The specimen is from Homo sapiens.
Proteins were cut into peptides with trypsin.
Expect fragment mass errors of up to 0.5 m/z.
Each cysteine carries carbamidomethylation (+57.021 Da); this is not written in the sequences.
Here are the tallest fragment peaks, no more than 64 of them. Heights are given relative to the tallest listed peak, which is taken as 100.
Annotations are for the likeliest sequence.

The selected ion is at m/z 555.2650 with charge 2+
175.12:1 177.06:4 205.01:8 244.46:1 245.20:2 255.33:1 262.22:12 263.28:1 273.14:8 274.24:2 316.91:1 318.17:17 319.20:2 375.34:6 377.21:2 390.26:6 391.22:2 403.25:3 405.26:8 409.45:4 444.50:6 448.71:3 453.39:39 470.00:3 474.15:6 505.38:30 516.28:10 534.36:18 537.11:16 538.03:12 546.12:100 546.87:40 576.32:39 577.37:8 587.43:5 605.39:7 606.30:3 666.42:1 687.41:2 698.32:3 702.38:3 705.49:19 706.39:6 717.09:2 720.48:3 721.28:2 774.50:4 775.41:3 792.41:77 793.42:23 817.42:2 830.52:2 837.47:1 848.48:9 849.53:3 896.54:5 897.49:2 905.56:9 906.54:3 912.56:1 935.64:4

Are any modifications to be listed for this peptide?
No, nothing to report.

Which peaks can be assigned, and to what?
- 205.01: b2
- 262.22: y2
- 318.17: b3
- 390.26: y3
- 391.22: y3 isotope
- 405.26: b4
- 453.39: y8^2+
- 505.38: y4
- 516.28: b5-H2O
- 534.36: b5
- 546.12: precursor-H2O^2+
- 576.32: y5
- 587.43: b6-H2O
- 605.39: b6
- 606.30: b6 isotope
- 687.41: y6-H2O
- 702.38: b7-H2O
- 705.49: y6
- 706.39: y6 isotope
- 720.48: b7
- 774.50: y7-H2O
- 792.41: y7
- 793.42: y7 isotope
- 830.52: b8-H2O
- 848.48: b8
- 849.53: b8 isotope
- 905.56: y8
- 906.54: y8 isotope

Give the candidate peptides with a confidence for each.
{"GFISEADQSR": "99%"}

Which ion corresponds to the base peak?
The peak at m/z 546.12 is the ion precursor-H2O^2+, which here means the whole peptide after loss of water.